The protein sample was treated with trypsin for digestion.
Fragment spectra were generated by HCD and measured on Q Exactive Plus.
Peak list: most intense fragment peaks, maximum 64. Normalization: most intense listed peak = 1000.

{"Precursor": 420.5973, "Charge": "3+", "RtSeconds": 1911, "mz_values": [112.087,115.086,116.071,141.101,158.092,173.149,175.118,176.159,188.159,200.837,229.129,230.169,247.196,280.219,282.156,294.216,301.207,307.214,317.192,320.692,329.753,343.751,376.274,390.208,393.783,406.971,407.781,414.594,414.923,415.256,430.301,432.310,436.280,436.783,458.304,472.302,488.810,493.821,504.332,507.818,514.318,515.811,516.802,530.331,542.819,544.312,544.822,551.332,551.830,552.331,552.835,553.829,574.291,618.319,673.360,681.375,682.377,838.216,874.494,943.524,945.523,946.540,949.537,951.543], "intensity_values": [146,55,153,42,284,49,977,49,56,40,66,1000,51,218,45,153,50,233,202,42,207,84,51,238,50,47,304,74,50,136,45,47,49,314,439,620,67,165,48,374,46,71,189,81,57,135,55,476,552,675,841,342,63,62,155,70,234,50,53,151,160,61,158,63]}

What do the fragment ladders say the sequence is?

The uncharged mass of the precursor at m/z 420.5973 (3+) is 1258.770 Da.

Here is the y series, read from the C-terminus and starting from water plus a proton (19.018):
y1 175.118: +156.100 = R
y3 317.192: +142.074 = a gap consistent with A + A
y5 574.291: +257.099 = tentatively A + W, or C(+57.02) + P, or E + Q, order unknown
y6 673.360: +99.069 = V
The gap from the last y ion to the whole peptide (MH+) is 586.42, which corresponds to K(+229.16) with the terminal +229.16

What the steps support is [TMT6plex]-K[TMT6plex]V[gap 257.099][gap 142.074]R; they leave the rest open.

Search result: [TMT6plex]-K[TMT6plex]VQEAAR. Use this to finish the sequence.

257.099 = QE (calculated 257.101)
142.074 = AA (calculated 142.074)
Calculated mass 1258.776 Da; observed 1258.770 Da.

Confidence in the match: confident
Explained peaks:
mz,ion
175.12,y1
317.19,y3
574.29,y5
673.36,y6
294.22,b1 2+
343.75,b2 2+
407.78,b3 2+
472.30,b4 2+
507.82,b5 2+
158.09,y1-NH3
229.13,y2-NH3
414.59,parent-H2O 3+
414.92,parent-NH3 3+
112.09,imm(R-NH3)
230.17,tag ion